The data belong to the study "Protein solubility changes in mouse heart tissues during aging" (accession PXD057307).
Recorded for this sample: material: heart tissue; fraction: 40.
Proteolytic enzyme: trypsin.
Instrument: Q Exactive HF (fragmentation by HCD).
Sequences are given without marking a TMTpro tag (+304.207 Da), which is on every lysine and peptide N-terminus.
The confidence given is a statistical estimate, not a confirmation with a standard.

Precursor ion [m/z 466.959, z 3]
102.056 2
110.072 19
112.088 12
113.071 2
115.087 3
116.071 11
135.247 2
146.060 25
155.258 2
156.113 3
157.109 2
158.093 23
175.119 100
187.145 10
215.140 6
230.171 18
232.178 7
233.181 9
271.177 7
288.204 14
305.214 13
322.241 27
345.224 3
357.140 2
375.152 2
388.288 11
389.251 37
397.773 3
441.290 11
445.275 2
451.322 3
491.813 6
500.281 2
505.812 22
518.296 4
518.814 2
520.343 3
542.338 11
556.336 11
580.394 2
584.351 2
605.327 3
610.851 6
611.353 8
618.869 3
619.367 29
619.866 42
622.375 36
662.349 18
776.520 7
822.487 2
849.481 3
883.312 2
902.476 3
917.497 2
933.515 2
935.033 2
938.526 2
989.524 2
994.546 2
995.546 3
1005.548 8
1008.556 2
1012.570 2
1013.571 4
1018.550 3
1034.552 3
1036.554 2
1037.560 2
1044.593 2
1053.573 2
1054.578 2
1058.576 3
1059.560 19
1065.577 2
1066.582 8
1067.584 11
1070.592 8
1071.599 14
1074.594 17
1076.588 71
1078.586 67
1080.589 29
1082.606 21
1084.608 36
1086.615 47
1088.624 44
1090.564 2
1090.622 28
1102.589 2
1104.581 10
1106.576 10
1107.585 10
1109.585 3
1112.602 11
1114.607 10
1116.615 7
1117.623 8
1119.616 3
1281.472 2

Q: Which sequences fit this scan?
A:
1. KGSETLR | 99%

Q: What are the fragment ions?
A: 175.119 (y_1), 288.204 (y_2), 389.251 (y_3), 518.296 (y_4), 605.327 (y_5), 662.349 (y_6), 397.773 (b_2^2), 441.290 (b_3^2), 505.812 (b_4^2), 556.336 (b_5^2), 157.109 (y_1-H2O), 158.093 (y_1-NH3), 271.177 (y_2-NH3), 500.281 (y_4-H2O), 375.152 (int(GSET)), 102.056 (immonium E), 112.088 (immonium R-NH3), 305.214 (tag ion)

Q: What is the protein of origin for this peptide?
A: Obscurin (Obscn, A2AAJ9), residues 4076 to 4082.

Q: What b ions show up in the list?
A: b2, b3, b4 and b5.